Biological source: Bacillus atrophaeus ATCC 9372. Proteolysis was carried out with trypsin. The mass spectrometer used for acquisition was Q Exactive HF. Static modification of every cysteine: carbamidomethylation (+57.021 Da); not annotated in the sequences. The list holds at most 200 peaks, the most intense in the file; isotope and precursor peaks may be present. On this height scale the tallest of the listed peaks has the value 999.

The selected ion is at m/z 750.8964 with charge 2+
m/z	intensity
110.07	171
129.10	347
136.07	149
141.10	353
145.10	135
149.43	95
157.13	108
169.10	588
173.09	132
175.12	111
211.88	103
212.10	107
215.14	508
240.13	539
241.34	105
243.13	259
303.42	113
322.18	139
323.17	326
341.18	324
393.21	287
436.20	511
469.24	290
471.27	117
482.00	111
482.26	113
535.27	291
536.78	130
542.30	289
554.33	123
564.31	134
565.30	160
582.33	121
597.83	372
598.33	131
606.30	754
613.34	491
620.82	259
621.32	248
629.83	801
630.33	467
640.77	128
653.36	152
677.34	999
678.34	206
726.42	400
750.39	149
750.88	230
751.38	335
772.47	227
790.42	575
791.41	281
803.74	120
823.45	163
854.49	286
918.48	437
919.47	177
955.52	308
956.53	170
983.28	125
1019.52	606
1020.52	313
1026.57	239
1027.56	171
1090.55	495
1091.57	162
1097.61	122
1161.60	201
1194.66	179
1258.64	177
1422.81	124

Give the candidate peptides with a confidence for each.
#1 ELPAATQLAAVNM(+15.99)R - 0.99

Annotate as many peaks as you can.
y1 175.12
y3 436.20
y4 535.27
y5 606.30
y6 677.34
y7 790.42
y8 918.48
y9 1019.52
y10 1090.55
y11 1161.60
y12 1258.64
y12²⁺ 629.83
b2 243.13
b5 482.26
y4-CH4SO 471.27
y5-CH4SO 542.30
y6-CH4SO 613.34
y7-CH4SO 726.42
y9-CH4SO 955.52
y10-CH4SO 1026.57
y10-H2O²⁺ 536.78
y12-CH4SO 1194.66
y12-CH4SO²⁺ 597.83
y12-H2O²⁺ 620.82
b3-H2O 322.18
b4-H2O 393.21
b6-H2O 565.30
a2 215.14
int(PA-CO) 141.10
int(AT-CO) 145.10
int(PA) 169.10
int(AT) 173.09
int(PAA) 240.13
int(PAAT) 341.18
int(PAATQ) 469.24
int(PAATQL) 582.33
y12-CH4SO²⁺ 13C 598.33
y12-H2O²⁺ 13C 621.32
y12²⁺ 13C 630.33
y6 13C 678.34
y9-CH4SO 13C 956.53
y9 13C 1020.52

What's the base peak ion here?
At m/z 677.34 the ion is y6, which denotes the last 6 residues (AAVNMR), charge 1+.

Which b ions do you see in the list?
b2 and b5.

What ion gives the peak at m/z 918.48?
The ion y8 accounts for m/z 918.48: the last 8 residues (QLAAVNMR), charge 1+.